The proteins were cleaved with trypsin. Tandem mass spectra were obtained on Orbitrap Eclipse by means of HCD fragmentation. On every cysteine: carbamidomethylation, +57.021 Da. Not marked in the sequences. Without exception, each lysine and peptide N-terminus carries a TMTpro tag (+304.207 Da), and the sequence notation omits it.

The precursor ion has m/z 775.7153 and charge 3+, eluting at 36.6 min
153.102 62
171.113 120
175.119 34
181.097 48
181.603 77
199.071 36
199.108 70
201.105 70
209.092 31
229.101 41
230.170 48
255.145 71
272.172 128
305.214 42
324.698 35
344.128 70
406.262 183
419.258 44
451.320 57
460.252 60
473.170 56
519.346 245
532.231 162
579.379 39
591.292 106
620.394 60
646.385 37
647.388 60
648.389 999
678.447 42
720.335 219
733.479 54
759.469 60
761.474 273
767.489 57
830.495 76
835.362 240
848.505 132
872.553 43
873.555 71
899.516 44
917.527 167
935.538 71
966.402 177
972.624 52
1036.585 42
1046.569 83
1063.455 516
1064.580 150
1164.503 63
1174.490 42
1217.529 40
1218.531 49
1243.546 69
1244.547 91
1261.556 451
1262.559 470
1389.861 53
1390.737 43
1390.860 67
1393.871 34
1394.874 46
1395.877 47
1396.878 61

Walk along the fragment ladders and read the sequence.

Precursor m/z 775.7153 at 3+ works out to 2324.124 Da neutral mass.

y ladder (C-terminus first), start = water + proton (19.018):
y1 175.119: +156.101 = R
y2 272.172: +97.053 = P
y4 460.252: +188.080 = a gap, perhaps G + M, or S + T
y5 591.292: +131.040 = M
y6 720.335: +129.043 = E
y7 835.362: +115.027 = D
y8 966.402: +131.040 = M
y9 1063.455: +97.053 = P
y10 1164.503: +101.048 = T
y11 1261.556: +97.053 = P
From the last y ion to the intact peptide (MH+): 1063.58 = a stretch of undetermined residues

b ions: N-terminus first, starting mass one proton (1.007):
b1 406.262: +405.255 = T with the terminal +304.21
b2 519.346: +113.084 = L/I
b3 648.389: +129.043 = E
b4 761.474: +113.085 = L/I
b5 848.505: +87.031 = S
b6 935.538: +87.033 = S
b7 1064.580: +129.042 = E

What the steps support is TLELSSEPTPMDEM{188.080}PR; they leave the rest open. L is written for L/I.

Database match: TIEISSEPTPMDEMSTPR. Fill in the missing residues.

Gap 188.080 -> ST (188.080)
Peptide mass: 2324.120 Da (calculated).

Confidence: secure
Matched peaks: 171.113 (internal PT-CO); 175.119 (y(1)); 181.097 (internal PT-H2O); 199.108 (internal PT); 201.105 (internal PM-CO); 229.101 (internal PM); 255.145 (y(2)-NH3); 272.172 (y(2)); 305.214 (tag ion); 344.128 (internal PMD); 406.262 (b(1)); 460.252 (y(4)); 473.170 (internal PMDE); 519.346 (b(2)); 532.231 (y(9)²⁺); 591.292 (y(5)); 620.394 (a(3)); 648.389 (b(3)); 720.335 (y(6)); 733.479 (a(4)); 761.474 (b(4)); 830.495 (b(5)-H2O); 835.362 (y(7)); 848.505 (b(5)); 917.527 (b(6)-H2O); 935.538 (b(6)); 966.402 (y(8)); 1036.585 (a(7)); 1046.569 (b(7)-H2O); 1063.455 (y(9)); 1064.580 (b(7)); 1164.503 (y(10)); 1243.546 (y(11)-H2O); 1244.547 (y(11)-H2O iso1); 1261.556 (y(11)); 1262.559 (y(11) iso1)